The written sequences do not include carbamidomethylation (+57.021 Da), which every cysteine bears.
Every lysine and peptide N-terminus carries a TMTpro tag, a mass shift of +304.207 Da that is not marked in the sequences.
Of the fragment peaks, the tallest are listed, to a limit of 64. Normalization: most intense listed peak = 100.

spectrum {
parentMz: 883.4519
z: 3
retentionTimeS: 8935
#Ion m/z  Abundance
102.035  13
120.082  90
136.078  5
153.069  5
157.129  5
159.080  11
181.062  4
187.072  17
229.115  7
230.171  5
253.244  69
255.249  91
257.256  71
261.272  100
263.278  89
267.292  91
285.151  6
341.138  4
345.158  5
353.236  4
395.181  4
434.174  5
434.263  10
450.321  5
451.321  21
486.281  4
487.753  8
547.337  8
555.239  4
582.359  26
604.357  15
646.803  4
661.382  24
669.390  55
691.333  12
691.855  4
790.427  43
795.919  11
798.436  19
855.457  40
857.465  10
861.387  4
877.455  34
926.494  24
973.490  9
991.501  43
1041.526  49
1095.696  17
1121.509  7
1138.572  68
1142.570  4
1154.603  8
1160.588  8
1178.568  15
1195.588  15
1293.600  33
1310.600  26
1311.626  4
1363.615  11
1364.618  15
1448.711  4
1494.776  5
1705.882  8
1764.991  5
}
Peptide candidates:
1) ELGGESNFGDALLDAGESMK	confident
Formula: C101[13C]14H184N24[15N]4O40S
Calculated mass: 2647.3296 Da
Error: +1.6 ppm
Intensity explained: 49%
Observed mass: 2647.334 Da
Order not shown by the fragments: A11-L12
Annotation: imm F (120.08), internal GE (187.07), b(1) (434.26), y(1) (451.32), b(2) (547.34), y(2) (582.36), b(3) (604.36), b(4) (661.38), y(3) (669.39), b(5) (790.43), y(4) (798.44), y(5) (855.46), b(6) (877.46), y(6) (926.49), b(7)-H2O (973.49), b(7) (991.50), y(7) (1041.53), b(8) (1138.57), y(8) (1154.60), b(9)-NH3 (1178.57), b(9) (1195.59), b(10)-NH3 (1293.60), b(10) (1310.60), b(11)-NH3 (1364.62)

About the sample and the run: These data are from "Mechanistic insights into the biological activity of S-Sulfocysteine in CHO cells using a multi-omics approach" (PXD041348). Sample organism: Cricetulus griseus. Conditions of this sample: run type: fraction series; strain: CHO-K1 GS; material: cells; extract: tryptic peptides, high pH reversed-phase fraction; fraction: fraction 2. enzyme=trypsin. Spectra were acquired on timsTOF Pro.